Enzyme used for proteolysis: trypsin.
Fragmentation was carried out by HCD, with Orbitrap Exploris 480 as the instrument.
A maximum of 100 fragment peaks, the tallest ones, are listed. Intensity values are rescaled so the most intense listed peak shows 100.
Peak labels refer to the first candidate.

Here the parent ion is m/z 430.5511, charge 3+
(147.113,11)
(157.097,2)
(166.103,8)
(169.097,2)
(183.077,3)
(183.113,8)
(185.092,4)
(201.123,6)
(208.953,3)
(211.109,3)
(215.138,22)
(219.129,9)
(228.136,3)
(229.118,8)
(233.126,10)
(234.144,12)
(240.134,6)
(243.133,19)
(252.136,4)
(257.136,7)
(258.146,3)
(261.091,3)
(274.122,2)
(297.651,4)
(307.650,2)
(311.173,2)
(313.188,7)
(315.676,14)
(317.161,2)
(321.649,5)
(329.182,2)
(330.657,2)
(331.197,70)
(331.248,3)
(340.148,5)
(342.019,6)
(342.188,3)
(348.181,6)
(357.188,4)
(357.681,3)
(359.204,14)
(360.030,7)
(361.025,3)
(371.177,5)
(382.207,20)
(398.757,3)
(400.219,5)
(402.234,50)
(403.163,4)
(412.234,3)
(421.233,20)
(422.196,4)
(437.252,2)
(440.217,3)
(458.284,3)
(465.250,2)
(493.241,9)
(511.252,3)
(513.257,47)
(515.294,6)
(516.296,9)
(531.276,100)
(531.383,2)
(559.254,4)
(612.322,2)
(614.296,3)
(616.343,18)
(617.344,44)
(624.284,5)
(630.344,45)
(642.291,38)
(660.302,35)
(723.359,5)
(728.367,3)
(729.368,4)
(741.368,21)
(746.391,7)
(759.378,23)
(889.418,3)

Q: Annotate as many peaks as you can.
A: 147.113 -> y1, 157.097 -> y3-H2O 2+, 166.103 -> y3 2+, 169.097 -> AP internal, 185.092 -> PS internal, 201.123 -> EV-CO internal, 211.109 -> EV-H2O internal, 229.118 -> EV internal, 234.144 -> y2, 240.134 -> b2-H2O, 257.136 -> y5-H2O 2+, 258.146 -> b2, 261.091 -> ME internal, 274.122 -> AAM internal, 311.173 -> b3-H2O, 313.188 -> y3-H2O, 315.676 -> y6 2+, 321.649 -> b6-H2O 2+, 329.182 -> b3, 330.657 -> b6 2+, 331.197 -> y3, 382.207 -> b4-H2O, 400.219 -> b4, 402.234 -> y4, 403.163 -> AAME internal, 531.276 -> y5, 630.344 -> y6, 642.291 -> b6-H2O, 660.302 -> b6

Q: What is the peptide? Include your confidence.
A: EKAAMEVEAPSK 0.99

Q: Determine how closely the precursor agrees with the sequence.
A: m/z (calc) = 430.5517; error = -1.4 ppm.

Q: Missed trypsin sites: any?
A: It contains 1, located after K2.